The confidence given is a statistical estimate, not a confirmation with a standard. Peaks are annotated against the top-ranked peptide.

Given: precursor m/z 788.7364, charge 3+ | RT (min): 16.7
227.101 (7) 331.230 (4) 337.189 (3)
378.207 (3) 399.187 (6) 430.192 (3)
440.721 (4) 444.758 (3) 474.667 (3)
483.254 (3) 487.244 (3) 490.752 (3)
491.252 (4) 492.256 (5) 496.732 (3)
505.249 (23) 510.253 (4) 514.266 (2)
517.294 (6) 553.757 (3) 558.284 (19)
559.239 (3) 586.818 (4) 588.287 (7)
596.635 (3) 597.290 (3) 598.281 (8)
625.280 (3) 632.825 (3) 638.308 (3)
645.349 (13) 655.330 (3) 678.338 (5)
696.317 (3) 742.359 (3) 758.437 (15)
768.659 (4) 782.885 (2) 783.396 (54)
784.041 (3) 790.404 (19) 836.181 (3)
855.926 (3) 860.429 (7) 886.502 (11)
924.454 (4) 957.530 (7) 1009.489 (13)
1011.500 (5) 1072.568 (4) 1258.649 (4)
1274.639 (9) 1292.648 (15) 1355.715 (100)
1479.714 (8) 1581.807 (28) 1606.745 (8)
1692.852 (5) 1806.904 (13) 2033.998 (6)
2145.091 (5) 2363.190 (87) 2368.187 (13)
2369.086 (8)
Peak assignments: 1355.715: y13, 783.396: b8, 1581.807: y15, 505.249: b10^2, 558.284: b6, 1292.648: b13, 758.437: y7, 645.349: y6, 1009.489: b10, 1806.904: y17, 886.502: y8, 1274.639: b13-H2O, 598.281: int PSVDAQ, 1606.745: b16, 957.530: y9, 227.101: int PE, 588.287: b12-H2O^2, 860.429: b17^2, 517.294: y5, 399.187: int PSVD, 2033.998: b20, 1692.852: y16-NH3, 331.230: y3, 510.253: int PEPSV, 924.454: b18^2, 440.721: b9^2, 1072.568: y10, 1258.649: y12, 625.280: int PEPSVD, 655.330: b7, 487.244: b5, 597.290: b12^2, 496.732: b10-NH3^2, 638.308: b7-NH3, 782.885: y15-NH3^2
Suggested sequence: KEAASAPQPEPSVDAQIQDALAK
Estimated confidence: high
Mods: none
Theoretical neutral mass: 2363.1969 Da
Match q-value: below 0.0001
Protein match: Uncharacterized protein (Amuc_0126, B2ULS6)
Protein positions: 146-168
Organism: Akkermansia muciniphila
Observed mass: 2363.187 Da
Residues whose order the peaks leave open: K1-S5, D19-A20, L21-K23

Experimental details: The sample was sourced from Akkermansia muciniphila ATCC BAA-835. Sample details: strain: ATCC BAA-835; treatment: monoculture; medium: BHI base medium; material: cell pellet; time: 24 h. Protein digestion was performed with trypsin. The instrument used was timsTOF Pro.